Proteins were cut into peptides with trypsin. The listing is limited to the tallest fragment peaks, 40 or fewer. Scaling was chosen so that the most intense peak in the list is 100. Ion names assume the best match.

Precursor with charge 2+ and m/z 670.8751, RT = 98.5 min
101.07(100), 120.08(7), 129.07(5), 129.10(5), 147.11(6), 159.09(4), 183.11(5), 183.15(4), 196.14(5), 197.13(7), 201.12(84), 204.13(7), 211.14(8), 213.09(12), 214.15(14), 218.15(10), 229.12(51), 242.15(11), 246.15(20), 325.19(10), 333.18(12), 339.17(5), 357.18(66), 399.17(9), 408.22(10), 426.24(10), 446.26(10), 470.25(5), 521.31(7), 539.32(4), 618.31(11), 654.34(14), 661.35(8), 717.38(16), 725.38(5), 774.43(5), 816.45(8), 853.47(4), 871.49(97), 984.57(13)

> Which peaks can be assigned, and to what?
m/z 147.11: y1 +K
m/z 218.15: y2 +A
m/z 333.18: y3 +D
m/z 446.26: y4 +I
m/z 661.35: y6 +NT
m/z 774.43: y7 +L
m/z 871.49: y8 +P
m/z 984.57: y9 +I
m/z 229.12: b2 +DL
m/z 357.18: b3 +Q
m/z 129.10: y1-H2O
m/z 853.47: y8-H2O
m/z 339.17: b3-H2O
m/z 201.12: a2
m/z 183.15: int. IP-CO
m/z 211.14: int. IP
m/z 214.15: int. LQ-CO
m/z 242.15: int. LQ
m/z 325.19: int. PLN
m/z 426.24: int. PLNT
m/z 539.32: int. PLNTI
m/z 654.34: int. PLNTID
m/z 101.07: Imm-Q

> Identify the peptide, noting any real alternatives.
DLQIPLNTIDAK
How sure: 99%

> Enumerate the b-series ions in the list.
b2 and b3.